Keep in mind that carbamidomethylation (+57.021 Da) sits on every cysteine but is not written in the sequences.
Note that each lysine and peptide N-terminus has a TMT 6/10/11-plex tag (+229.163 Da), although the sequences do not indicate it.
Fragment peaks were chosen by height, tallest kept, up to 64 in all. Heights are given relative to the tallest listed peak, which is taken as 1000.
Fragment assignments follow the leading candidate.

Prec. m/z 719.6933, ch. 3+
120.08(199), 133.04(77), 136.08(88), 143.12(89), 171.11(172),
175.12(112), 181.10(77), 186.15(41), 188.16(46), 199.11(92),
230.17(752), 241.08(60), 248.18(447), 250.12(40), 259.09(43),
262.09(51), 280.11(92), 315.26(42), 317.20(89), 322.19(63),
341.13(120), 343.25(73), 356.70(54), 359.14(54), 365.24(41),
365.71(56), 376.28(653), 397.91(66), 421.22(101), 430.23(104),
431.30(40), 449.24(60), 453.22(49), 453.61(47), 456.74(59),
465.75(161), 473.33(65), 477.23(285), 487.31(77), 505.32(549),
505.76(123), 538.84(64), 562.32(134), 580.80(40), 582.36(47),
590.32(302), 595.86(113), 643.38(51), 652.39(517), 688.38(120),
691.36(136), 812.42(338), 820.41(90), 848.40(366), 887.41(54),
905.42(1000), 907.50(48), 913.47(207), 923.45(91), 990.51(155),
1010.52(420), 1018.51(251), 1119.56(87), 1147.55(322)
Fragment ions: {"y1": 376.28, "y2": 505.32, "y3": 652.39, "y4": 812.42, "y5": 913.47, "y6": 1010.52, "y6^2": 505.76, "b1": 317.20, "b2": 477.23, "b3": 590.32, "b5": 848.40, "b6": 905.42, "b7": 1018.51, "b8": 1147.55, "y2-H2O": 487.31, "b6-H2O": 887.41, "a2": 449.24, "a3": 562.32, "a5": 820.41, "a7": 990.51, "a8": 1119.56, "internal GL-CO": 143.12, "internal GL": 171.11, "internal PT-H2O": 181.10, "internal PT": 199.11, "internal EE-H2O": 241.08, "internal EE": 259.09, "internal TC": 262.09, "internal PTC-H2O": 341.13, "internal PTC": 359.14, "imm(F)": 120.08, "imm(C(cam))": 133.04, "whole tag": 230.17}
Shortlist:
#1 SCLEEGLEPTCFEK | confident
Chemical formula: C87[13C]8H151N19[15N]2O31S2 | Precursor error: +2.1 ppm | Matched intensity: 75% | Taxon: Homo sapiens

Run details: The specimen is from Homo sapiens. Sample details: material: lung tissue; clinical group: never-smoker lung adenocarcinoma without EGFR or ALK alteration; extract: tryptic peptides, high-pH reversed-phase fraction, global proteome; fraction: 22. Digested with trypsin. The spectra come from Q Exactive, and fragmentation was by HCD.